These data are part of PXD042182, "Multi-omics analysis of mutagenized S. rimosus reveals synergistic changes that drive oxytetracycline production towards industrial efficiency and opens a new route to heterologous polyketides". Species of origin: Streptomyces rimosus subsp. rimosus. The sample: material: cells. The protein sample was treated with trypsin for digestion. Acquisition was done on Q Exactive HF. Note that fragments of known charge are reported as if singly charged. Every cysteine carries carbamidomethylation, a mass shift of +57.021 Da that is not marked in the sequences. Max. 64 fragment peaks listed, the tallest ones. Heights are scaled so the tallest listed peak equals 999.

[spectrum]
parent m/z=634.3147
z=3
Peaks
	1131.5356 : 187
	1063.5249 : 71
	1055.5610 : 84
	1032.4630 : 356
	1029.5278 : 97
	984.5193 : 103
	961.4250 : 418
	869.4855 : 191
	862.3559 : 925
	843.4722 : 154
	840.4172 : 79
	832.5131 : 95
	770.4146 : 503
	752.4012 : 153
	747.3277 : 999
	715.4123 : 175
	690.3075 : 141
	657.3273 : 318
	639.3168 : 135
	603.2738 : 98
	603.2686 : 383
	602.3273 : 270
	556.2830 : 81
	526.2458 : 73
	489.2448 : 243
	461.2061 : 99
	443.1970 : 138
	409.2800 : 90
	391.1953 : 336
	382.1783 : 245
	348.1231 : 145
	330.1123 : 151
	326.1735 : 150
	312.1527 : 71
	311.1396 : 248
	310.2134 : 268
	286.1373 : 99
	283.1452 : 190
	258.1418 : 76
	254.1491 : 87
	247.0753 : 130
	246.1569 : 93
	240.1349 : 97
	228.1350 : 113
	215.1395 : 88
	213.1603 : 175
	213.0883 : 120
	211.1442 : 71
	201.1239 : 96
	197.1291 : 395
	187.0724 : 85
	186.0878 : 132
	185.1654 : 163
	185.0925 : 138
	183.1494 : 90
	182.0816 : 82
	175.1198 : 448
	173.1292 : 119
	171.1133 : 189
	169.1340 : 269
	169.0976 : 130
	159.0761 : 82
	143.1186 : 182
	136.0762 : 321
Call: MDTLPVIVAVDGSPDSER (confidence 99%)
Calculated monoisotopic mass: 1899.9248 Da
Bond coverage: 13 of 17
Organism: Streptomyces rimosus
Neutral mass: 1899.922 Da
Order taken from the database: M1-D2, P5-V6, P14-D15, S16-E17
Assignments: internal-VA-CO 143.1186, internal-PV-CO 169.1340, internal-VA 171.1133, y1 175.1198, internal-LP-CO 183.1494, internal-SP 185.0925, internal-VI-CO 185.1654, internal-PV 197.1291, internal-LP 211.1442, internal-PD 213.0883, internal-VI 213.1603, internal-TL 215.1395, b2 247.0753, internal-LPV 310.2134, b3-H2O 330.1123, b3 348.1231, y3 391.1953, internal-PVIV 409.2800, b4-H2O 443.1970, b4 461.2061, y5 603.2738, b6-H2O 639.3168, b6 657.3273, y6 690.3075, y7 747.3277, b7-H2O 752.4012, b7 770.4146, y8 862.3559, b8 869.4855, y9 961.4250, y10 1032.4630, y11 1131.5356